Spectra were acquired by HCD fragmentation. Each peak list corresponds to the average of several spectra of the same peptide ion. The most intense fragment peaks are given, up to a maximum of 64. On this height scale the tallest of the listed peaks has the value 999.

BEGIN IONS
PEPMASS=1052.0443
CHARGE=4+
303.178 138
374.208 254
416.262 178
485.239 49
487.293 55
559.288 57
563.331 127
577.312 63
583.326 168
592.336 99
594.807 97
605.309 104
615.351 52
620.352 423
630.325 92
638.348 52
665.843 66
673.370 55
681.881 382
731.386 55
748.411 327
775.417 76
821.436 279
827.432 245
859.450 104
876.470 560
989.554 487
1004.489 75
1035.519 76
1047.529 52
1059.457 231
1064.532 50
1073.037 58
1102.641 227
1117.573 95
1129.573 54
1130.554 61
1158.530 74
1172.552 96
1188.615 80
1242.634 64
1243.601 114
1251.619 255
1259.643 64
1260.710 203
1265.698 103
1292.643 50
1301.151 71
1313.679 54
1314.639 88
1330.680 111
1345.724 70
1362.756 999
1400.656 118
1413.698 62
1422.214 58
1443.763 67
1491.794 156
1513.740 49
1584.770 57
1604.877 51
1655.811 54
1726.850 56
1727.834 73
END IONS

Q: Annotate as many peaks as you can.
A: 303.178 -> y2; 374.208 -> internal-PYL; 416.262 -> y3; 487.293 -> internal-PYLI; 563.331 -> y4; 577.312 -> a6; 605.309 -> b6; 615.351 -> internal-PYLIQ; 620.352 -> y5; 673.370 -> y11-NH3^2; 681.881 -> y11^2; 731.386 -> y6-NH3; 748.411 -> y6; 775.417 -> b8; 859.450 -> y21^3; 876.470 -> y7; 989.554 -> y8; 1004.489 -> b10; 1064.532 -> b21-NH3^2; 1073.037 -> b21^2; 1102.641 -> y9; 1117.573 -> b11; 1129.573 -> b22^2; 1188.615 -> b12; 1251.619 -> b24^2; 1259.643 -> b13; 1265.698 -> y10; 1292.643 -> b25-NH3^2; 1301.151 -> b25^2; 1330.680 -> b14; 1345.724 -> y11-NH3; 1362.756 -> y11; 1413.698 -> b27-NH3^2; 1422.214 -> b27^2; 1443.763 -> b15; 1491.794 -> y12; 1604.877 -> y13

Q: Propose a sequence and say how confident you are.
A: FFGGPVGLDNLAAAIGEERETIEDVLEPYLIQQGFLQR
Confidence: 99%
Competing matches: none

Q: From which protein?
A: Holliday junction branch migration complex subunit RuvB (ruvB, P0A812), residues 276 to 313.

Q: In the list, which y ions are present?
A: y2, y3, y4, y5, y6, y7, y8, y9, y10, y11, y12, y13 and y21.

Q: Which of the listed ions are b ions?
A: b6, b8, b10, b11, b12, b13, b14, b15, b21, b22, b24, b25 and b27.

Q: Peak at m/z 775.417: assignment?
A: The ion observed at m/z 775.417 is b8. It represents the first 8 residues (FFGGPVGL), charge 1+.